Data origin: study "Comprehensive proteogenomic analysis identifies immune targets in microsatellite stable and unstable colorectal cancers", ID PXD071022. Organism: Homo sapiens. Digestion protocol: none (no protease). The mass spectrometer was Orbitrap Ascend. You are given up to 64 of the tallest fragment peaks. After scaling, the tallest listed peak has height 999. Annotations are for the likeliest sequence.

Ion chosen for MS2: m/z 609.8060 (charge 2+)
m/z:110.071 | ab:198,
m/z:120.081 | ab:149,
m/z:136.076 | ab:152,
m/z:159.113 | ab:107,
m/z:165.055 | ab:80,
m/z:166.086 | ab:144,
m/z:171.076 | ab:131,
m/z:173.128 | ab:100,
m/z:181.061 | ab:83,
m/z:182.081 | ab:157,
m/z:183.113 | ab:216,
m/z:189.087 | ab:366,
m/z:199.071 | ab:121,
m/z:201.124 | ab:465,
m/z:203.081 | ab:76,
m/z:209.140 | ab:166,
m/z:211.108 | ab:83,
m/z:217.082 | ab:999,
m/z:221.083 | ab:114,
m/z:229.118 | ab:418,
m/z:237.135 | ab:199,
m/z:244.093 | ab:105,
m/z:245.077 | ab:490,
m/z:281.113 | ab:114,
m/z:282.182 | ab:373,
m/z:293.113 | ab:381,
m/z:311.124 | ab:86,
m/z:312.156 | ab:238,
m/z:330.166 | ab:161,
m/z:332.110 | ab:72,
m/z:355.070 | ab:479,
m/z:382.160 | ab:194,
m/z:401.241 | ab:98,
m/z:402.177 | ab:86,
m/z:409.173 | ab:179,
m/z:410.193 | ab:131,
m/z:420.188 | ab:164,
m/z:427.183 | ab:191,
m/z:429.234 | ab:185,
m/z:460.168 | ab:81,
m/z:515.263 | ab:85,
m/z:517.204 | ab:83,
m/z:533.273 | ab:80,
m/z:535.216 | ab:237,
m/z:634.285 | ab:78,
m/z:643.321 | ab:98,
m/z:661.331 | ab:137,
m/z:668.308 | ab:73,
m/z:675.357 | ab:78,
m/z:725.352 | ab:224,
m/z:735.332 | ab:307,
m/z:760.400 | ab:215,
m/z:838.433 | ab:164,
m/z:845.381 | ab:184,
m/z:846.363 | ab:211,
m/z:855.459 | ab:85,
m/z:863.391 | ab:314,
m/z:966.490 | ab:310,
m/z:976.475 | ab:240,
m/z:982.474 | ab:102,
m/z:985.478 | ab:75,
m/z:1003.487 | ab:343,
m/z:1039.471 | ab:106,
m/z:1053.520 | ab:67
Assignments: 166.086 is y1+; 982.474 is y8+; 237.135 is b2+; 725.352 is b6+; 838.433 is b7+; 966.490 is b8+; 1053.520 is b9+; 209.140 is a2+; 110.071 is imm. H; 120.081 is imm. F
Candidates, best first:
- HVHVHDLQSF (prob. 0.90)
Modifications: none | Elemental formula: C55H79N17O15 | Calculated mass: 1217.5942 Da | Precursor mass error: +2.7 ppm | Cleavages seen: 5 of 9 | From protein: Endoplasmic reticulum-Golgi intermediate compartment protein 3 (ERGIC3, Q9Y282) | Residues: 226-235 | Organism: Homo sapiens | Residues the ladder does not order: H1-V2, H3-D6
Further peaks fit a co-eluting peptide: SEDQVQIHTY (2+), giving 182.081 is y1+; 217.082 is b2+; 332.110 is b3+; 420.188 is y3+; 460.168 is b4+; 533.273 is y4+; 661.331 is y5+; 760.400 is y6+; 1003.487 is y8+